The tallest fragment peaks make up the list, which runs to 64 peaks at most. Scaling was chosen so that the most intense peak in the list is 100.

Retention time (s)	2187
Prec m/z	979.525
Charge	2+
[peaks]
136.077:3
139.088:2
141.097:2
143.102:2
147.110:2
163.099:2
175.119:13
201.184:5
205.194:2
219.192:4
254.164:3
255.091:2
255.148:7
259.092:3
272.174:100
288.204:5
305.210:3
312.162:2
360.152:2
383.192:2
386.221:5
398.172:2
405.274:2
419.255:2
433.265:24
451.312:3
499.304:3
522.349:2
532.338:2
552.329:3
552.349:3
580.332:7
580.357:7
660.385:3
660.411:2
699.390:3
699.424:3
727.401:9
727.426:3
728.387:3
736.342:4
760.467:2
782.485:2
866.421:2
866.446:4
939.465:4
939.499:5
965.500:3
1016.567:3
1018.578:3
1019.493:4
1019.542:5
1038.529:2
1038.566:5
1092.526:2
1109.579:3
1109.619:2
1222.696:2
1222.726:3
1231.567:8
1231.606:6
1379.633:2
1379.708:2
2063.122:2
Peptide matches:
#1 (itraq8)-QFFPDVAIGYEDPR	0.99
Mods: an iTRAQ 8-plex tag on the N-terminus | Share of listed intensity explained: 58% | Backbone bonds with an ion: 9 of 13 | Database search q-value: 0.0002 | Stretches of unproven order: P4-D5, G9-D12
Matched peaks: Y immonium = 136.08 | y1 = 175.12 | y2-H2O = 254.16 | y2-NH3 = 255.15 | y2 = 272.17 | internal PDVA = 383.19 | a1 = 405.27 | b1 = 433.27 | a2 = 552.35 | b2 = 580.33 | a3 = 699.42 | b3 = 727.40 | b5 = 939.50 | b6 = 1038.57 | b7 = 1109.58 | b8 = 1222.70 | y11 = 1231.61

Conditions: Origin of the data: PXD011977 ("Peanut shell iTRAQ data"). Sample: Arachis hypogaea. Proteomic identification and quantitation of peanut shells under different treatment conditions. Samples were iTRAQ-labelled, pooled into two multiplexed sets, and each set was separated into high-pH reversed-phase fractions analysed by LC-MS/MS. Conditions of this sample: run type: fraction series; material: shell; extract: high-pH reversed-phase peptide fraction; itraq channels: mixed treatment conditions. Cleaved with trypsin. Acquired on TripleTOF 5600.